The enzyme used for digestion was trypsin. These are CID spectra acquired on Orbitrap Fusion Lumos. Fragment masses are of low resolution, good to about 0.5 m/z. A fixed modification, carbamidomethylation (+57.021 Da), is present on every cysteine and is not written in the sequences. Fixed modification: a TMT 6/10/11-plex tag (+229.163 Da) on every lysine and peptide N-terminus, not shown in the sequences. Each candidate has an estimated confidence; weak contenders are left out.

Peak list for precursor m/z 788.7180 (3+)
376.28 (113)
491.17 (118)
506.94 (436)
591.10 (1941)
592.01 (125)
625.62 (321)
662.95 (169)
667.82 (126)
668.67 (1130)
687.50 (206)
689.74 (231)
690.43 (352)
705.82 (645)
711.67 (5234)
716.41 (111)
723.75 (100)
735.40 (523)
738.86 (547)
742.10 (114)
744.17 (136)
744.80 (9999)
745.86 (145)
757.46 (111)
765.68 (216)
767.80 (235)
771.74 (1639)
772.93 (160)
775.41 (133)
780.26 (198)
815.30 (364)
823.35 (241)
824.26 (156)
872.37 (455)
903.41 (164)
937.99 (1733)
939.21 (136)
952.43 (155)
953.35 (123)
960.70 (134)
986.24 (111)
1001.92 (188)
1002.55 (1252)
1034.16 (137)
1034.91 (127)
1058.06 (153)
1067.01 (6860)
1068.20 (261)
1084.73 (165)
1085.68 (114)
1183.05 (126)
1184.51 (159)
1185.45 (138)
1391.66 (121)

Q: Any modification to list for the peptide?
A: No, there is none to report.

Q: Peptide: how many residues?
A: A total of 19 residues.

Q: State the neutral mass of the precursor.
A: Using (m/z − 1.00728) × 3, the mass is 2363.132 Da.

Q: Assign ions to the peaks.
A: y7 = 823.35, b7++ = 506.94, b9++ +PA = 591.10, b11++ +PT = 689.74, b12++ +Y = 771.74, b13++ +S = 815.30, b14++ +N = 872.37, b17++ +MEE = 1067.01, y7 isotope = 824.26

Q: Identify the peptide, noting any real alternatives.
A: FAPPVDRPAPTYSNMEEVD
Match confidence: high

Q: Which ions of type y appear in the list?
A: y7.

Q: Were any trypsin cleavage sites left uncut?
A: None were missed.

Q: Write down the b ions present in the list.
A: b7, b9, b11, b12, b13, b14 and b17.

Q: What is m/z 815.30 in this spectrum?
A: That peak, m/z 815.30, is b13++: the first 13 residues (FAPPVDRPAPTYS), charge 2+.